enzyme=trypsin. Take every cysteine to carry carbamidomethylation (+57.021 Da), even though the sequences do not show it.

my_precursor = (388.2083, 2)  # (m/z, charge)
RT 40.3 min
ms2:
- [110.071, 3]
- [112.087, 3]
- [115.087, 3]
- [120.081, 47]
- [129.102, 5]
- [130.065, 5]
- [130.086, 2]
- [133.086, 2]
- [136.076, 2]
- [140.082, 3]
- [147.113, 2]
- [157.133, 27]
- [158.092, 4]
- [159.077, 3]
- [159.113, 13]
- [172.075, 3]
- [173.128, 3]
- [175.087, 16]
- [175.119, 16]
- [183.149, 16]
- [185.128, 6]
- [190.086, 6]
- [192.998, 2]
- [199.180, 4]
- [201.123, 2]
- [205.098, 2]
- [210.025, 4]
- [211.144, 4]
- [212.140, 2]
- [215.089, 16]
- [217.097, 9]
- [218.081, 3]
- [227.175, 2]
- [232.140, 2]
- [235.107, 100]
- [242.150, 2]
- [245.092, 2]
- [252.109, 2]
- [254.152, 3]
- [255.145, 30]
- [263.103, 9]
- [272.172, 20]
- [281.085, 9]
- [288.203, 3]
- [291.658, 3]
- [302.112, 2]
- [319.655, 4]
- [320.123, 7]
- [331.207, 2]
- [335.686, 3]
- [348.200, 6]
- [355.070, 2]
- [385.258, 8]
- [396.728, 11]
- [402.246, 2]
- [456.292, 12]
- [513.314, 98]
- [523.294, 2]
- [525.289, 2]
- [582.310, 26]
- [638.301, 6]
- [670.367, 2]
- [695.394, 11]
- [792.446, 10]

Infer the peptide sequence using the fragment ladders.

The neutral mass is 774.402 Da for the 2+ precursor at m/z 388.2083.

Reading the y ions from the C-terminus, with water plus a proton (19.018) as the start:
y1 175.119: +156.101 = R
y2 272.172: +97.053 = P
y3 385.258: +113.086 = L/I
y4 456.292: +71.034 = A
y5 513.314: +57.022 = G
Final y -> MH+: 262.10 = a gap consistent with D + F, or M + M

b ladder, read from the N-terminal end, beginning with a proton (1.007):
b2 263.103: +262.096 = a gap consistent with D + F, or M + M
b3 320.123: +57.020 = G

Partial sequence: [gap 262.096]GALPR. Read L as L or I.

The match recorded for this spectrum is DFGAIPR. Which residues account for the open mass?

262.096 Da is DF, whose residues add up to 262.095.
Its calculated mass is 774.402 Da, and the precursor gives 774.402.

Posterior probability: 0.98
Ions assigned: 112.087 = imm. R-NH3 | 120.081 = imm. F | 157.133 = AI-CO internal | 158.092 = y1-NH3 | 175.119 = y1 | 183.149 = IP-CO internal | 185.128 = AI internal | 205.098 = FG internal | 211.144 = IP internal | 235.107 = a2 | 242.150 = GAI internal | 245.092 = b2-H2O | 255.145 = y2-NH3 | 263.103 = b2 | 272.172 = y2 | 302.112 = b3-H2O | 320.123 = b3 | 385.258 = y3 | 456.292 = y4 | 513.314 = y5